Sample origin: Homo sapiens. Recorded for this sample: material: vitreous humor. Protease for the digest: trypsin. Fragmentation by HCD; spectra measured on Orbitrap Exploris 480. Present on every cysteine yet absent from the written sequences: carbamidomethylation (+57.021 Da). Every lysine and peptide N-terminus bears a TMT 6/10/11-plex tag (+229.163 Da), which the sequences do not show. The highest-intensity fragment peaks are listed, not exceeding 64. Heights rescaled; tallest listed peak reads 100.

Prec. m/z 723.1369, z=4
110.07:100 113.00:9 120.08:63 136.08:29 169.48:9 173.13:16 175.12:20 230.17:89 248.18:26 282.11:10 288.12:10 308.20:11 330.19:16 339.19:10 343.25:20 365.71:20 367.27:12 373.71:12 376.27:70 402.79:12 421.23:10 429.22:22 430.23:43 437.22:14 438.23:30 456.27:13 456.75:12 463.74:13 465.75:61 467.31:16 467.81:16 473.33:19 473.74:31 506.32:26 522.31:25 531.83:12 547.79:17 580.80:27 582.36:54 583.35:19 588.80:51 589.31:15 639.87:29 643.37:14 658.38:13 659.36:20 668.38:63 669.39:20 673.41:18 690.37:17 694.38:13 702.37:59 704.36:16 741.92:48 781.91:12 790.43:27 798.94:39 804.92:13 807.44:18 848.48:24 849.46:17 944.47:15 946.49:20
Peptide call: LYH[+15.9949]SEAFTVNFGDTEEAKK (prob. 70%)
Precursor neutral mass: 2888.518 Da
Assignments:
110.07 100 imm H
113.00 9 ?
120.08 63 imm F
136.08 29 imm Y
169.48 9 ?
173.13 16 ?
175.12 20 ?
230.17 89 intact tag
248.18 26 ?
282.11 10 ?
288.12 10 internal SEA
308.20 11 ?
330.19 16 b3++
339.19 10 ?
343.25 20 b1
365.71 20 ?
367.27 12 y2++
373.71 12 b4++
376.27 70 y1
402.79 12 y3++
421.23 10 ?
429.22 22 b5-H2O++
430.23 43 ?
437.22 14 ?
438.23 30 b5++
456.27 13 ?
456.75 12 ?
463.74 13 ?
465.75 61 ?
467.31 16 y4++
467.81 16 y4++ 13C
473.33 19 ?
473.74 31 b6++
506.32 26 b2
522.31 25 ?
531.83 12 y5++
547.79 17 ?
580.80 27 ?
582.36 54 y6++
583.35 19 ?
588.80 51 b8-H2O++
589.31 15 ?
639.87 29 y7++
643.37 14 ?
658.38 13 ?
659.36 20 b3
668.38 63 y8++
669.39 20 ?
673.41 18 ?
690.37 17 ?
694.38 13 ?
702.37 59 ?
704.36 16 b10++
741.92 48 y9++
781.91 12 ?
790.43 27 y10-NH3++
798.94 39 y10++
804.92 13 ?
807.44 18 ?
848.48 24 y11++
849.46 17 ?
944.47 15 ?
946.49 20 b6